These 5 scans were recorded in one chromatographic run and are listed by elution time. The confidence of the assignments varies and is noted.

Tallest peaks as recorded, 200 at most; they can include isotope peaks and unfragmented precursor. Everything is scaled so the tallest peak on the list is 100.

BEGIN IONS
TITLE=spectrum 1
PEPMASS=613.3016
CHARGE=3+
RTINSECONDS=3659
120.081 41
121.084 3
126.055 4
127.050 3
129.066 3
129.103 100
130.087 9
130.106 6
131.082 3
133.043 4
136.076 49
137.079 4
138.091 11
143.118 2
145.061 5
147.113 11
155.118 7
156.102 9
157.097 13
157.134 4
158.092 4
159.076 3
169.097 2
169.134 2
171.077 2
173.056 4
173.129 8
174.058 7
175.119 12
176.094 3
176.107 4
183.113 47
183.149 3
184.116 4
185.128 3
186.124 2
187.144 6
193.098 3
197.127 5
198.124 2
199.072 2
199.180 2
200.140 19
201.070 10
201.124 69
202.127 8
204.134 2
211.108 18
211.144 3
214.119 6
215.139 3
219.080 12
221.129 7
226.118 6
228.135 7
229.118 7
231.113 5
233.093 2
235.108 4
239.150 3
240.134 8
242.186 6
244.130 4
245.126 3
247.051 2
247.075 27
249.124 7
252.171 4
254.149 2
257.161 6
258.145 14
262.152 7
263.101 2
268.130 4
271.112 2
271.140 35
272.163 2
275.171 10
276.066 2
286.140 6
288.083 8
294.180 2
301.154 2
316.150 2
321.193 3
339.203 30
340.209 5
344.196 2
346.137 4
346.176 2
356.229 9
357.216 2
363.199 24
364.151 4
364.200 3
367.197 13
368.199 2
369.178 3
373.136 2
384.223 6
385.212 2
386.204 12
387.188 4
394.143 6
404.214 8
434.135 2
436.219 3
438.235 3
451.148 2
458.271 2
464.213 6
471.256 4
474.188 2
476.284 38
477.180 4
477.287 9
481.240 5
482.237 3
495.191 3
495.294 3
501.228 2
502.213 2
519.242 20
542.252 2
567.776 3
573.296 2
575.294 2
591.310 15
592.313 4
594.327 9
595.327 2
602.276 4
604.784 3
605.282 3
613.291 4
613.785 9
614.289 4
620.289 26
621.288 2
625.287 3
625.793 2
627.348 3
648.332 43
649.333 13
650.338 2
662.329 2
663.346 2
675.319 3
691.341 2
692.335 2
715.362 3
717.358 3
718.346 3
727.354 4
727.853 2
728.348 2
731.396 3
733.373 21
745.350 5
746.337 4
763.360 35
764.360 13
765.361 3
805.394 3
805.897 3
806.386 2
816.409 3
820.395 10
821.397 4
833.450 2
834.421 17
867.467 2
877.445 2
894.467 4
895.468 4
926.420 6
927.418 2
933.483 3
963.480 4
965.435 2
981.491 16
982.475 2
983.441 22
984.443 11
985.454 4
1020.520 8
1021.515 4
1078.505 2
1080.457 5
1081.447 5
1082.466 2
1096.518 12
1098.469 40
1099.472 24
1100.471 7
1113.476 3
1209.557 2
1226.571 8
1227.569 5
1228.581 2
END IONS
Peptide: EVGVNLQNGYN(+0.98)GDLTSR with an M+1 precursor
Certainty: 0.90
Alternative assignments: n/a
Matched intensity: 36% | Cleavages seen: 12 of 16 | Order taken from the database: E1-V2, N5-N8
Peaks accounted for: imm. Y = 136.076; imm. Y isotope = 137.079; y1-NH3 = 158.092; y1 = 175.119; a2 = 201.124; a2 isotope = 202.127; b2-H2O = 211.108; b2 = 229.118; y2-NH3 = 245.126; a3 = 258.145; y2 = 262.152; b3-H2O = 268.130; int(GVN) = 271.140; b3 = 286.140; int(N(+0.98)GD) = 288.083; y3-NH3 = 346.176; a4 = 357.216; y3 = 363.199; y3 isotope = 364.200; b4-H2O = 367.197; b4-H2O isotope = 368.199; int(GVNL) = 384.223; b4 = 385.212; int(GDLT) = 387.188; int(YN(+0.98)GD) = 451.148; y4-H2O = 458.271; y4 = 476.284; y4 isotope = 477.287; b5-H2O = 481.240; y5-H2O = 573.296; y5 = 591.310; y5 isotope = 592.313; b6-H2O = 594.327; b6-H2O isotope = 595.327; y6 = 648.332; y6 isotope = 649.333; y6 2nd isotope = 650.338; y7-H2O = 745.350; y7-NH3 = 746.337; y7 = 763.360; y7 isotope = 764.360; y7 2nd isotope = 765.361; y8 = 926.420; y8 isotope = 927.418; y9-H2O = 965.435; y9 = 983.441; y9 isotope = 984.443; y9 2nd isotope = 985.454; y10-NH3 = 1080.457

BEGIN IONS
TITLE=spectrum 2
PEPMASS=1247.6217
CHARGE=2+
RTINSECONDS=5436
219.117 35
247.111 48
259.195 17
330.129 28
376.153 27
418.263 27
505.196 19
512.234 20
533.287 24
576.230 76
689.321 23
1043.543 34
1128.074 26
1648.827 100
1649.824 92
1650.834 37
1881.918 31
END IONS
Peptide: M(+15.99)VEEAIGVPVSANHYYAIDGTIK with an M+1 precursor
Certainty: 0.90
Alternative assignments: n/a
Matched intensity: 89% | Cleavages seen: 9 of 22 | Order taken from the database: M1-V2, G7-V8, P9-H14, Y15-I18, G20-K23
Peaks accounted for: a2 = 219.117; b2 = 247.111; int(EEA) = 330.129; b3 = 376.153; y4 = 418.263; b4 = 505.196; b5-CH4SO = 512.234; y5 = 533.287; b5 = 576.230; b6 = 689.321; y9 = 1043.543; y15 = 1648.827; y15 isotope = 1649.824; y15 2nd isotope = 1650.834

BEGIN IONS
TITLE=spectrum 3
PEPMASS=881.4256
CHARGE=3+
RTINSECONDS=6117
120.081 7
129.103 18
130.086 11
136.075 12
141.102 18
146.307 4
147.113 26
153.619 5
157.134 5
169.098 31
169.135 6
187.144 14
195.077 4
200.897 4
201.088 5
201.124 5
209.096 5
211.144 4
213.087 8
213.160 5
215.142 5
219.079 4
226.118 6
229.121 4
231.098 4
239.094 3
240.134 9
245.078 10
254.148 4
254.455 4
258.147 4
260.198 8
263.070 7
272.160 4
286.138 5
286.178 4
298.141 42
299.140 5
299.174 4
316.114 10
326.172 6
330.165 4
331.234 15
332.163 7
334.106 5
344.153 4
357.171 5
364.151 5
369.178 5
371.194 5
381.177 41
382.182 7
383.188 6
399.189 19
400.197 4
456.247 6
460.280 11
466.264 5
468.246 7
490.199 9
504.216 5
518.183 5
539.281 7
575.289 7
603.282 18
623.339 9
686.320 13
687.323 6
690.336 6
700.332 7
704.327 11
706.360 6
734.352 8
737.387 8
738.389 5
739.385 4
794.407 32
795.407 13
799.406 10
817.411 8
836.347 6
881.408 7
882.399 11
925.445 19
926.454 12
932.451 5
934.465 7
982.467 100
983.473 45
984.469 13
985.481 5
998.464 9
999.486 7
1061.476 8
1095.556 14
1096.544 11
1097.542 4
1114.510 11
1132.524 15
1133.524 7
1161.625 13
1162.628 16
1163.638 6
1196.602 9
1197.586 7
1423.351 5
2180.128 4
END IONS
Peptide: VTM(+15.99)DGATIEEAPAEIIGMGNYEAIK with an M+3 precursor
Certainty: 0.65
Alternative assignments: VTMDGATIEEAP(+15.99)AEIIGMGNYEAIK with an M+3 precursor (prob. 0.25)
Peaks accounted for (top candidate): y1-H2O = 129.103; y1-NH3 = 130.086; imm. Y = 136.075; y1 = 147.113; b2 = 201.124; int(APA) = 240.134; y2 = 260.198; int(ATI) = 286.178; int(EAP) = 298.141; y3 = 331.234; int(YEA) = 364.151; int(EAPA) = 369.178; b4-CH4SO = 399.189; y4 = 460.280; y10-H2O 2+ = 539.281; y5 = 623.339; y6 = 737.387; y6 isotope = 738.389; y7 = 794.407; y7 isotope = 795.407; y8 = 925.445; y8 isotope = 926.454; y9 = 982.467; y9 isotope = 983.473; y9 2nd isotope = 984.469; y9 3rd isotope = 985.481; y10 = 1095.556

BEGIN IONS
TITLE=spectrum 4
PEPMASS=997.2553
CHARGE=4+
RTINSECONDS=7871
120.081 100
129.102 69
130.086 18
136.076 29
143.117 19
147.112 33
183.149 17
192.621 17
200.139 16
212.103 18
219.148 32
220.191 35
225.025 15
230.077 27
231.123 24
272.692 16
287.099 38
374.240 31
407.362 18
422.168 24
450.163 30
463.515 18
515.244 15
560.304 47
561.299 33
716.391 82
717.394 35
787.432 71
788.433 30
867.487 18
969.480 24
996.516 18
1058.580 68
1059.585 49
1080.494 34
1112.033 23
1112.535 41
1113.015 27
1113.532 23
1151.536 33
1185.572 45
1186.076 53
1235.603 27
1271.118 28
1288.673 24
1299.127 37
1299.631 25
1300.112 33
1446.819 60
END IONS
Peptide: KHYETTAEEILEDLQHVDAFVAGVGTAGTLAGVGENLK with an M+3 precursor
Certainty: 0.85
Alternative assignments: n/a
Matched intensity: 55% | Cleavages seen: 10 of 37 | Order taken from the database: K1-H16, V17-A19, V21-G23, V24-A27, G28-L30, G32-V33, G34-E35, N36-L37
Peaks accounted for: imm. F = 120.081; y1-H2O = 129.102; y1-NH3 = 130.086; imm. Y = 136.076; y1 = 147.112; y3 = 374.240; y5 = 560.304; y7 = 716.391; y7 isotope = 717.394; y8 = 787.432; y8 isotope = 788.433; b16 2+ = 969.480; y11 = 1058.580; y11 isotope = 1059.585; b19 2+ = 1112.033; b19 2+ isotope = 1112.535; b20 2+ = 1185.572; b20 2+ isotope = 1186.076; b23 2+ = 1299.127; b23 2+ isotope = 1299.631

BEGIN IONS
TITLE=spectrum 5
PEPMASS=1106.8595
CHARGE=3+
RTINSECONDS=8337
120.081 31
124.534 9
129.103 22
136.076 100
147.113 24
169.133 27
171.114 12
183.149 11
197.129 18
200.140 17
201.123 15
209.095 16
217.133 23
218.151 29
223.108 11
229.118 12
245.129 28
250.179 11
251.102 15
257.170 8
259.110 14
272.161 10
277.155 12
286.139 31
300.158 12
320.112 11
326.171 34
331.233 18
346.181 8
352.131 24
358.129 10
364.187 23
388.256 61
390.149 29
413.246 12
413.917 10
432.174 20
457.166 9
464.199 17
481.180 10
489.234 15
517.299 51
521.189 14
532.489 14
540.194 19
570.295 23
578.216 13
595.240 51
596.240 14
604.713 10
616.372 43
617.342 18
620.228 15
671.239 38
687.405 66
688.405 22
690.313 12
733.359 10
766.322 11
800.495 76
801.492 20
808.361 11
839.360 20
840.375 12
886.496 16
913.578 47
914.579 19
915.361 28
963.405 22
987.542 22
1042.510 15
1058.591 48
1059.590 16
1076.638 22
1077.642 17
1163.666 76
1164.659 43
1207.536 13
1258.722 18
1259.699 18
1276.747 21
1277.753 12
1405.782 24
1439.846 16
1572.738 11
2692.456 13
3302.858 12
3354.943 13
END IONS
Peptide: YGMMGMPFPVEYGGSGTDYLSYIIAVEGLAK with an M+2 precursor
Certainty: 0.99
Alternative assignments: n/a
Matched intensity: 66% | Cleavages seen: 17 of 30 | Order taken from the database: Y1-M3, M4-G5, P7-F8, P9-D18
Peaks accounted for: imm. F = 120.081; y1-H2O = 129.103; imm. Y = 136.076; y1 = 147.113; int(PV-CO) = 169.133; int(AV) = 171.114; int(PV) = 197.129; y2-H2O = 200.140; y2-NH3 = 201.123; int(PF-CO) = 217.133; y2 = 218.151; int(SY-CO) = 223.108; int(VE) = 229.118; int(PF) = 245.129; int(SY) = 251.102; int(YL) = 277.155; int(VEG) = 286.139; int(AVE) = 300.158; int(GMM) = 320.112; int(PVE) = 326.171; y3 = 331.233; b3 = 352.131; int(YLS) = 364.187; y4 = 388.256; int(PVEY) = 489.234; y5 = 517.299; b5 = 540.194; int(PFPVE) = 570.295; y6 = 616.372; b6 = 671.239; y7 = 687.405; y7 isotope = 688.405; int(PFPVEY) = 733.359; y8 = 800.495; y8 isotope = 801.492; y9 = 913.578; y9 isotope = 914.579; b8 = 915.361; y10 = 1076.638; y10 isotope = 1077.642; y11 = 1163.666; y11 isotope = 1164.659; y12-H2O = 1258.722; y12 = 1276.747; y12 isotope = 1277.753; y13 = 1439.846

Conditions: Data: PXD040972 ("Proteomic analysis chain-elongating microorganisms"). Experimental condition: organism: Clostridium kluyveri-dominated enrichment culture; material: cell pellet; medium: mineral medium. Protein digestion was performed with trypsin. Recorded with HCD fragmentation (instrument: Q Exactive).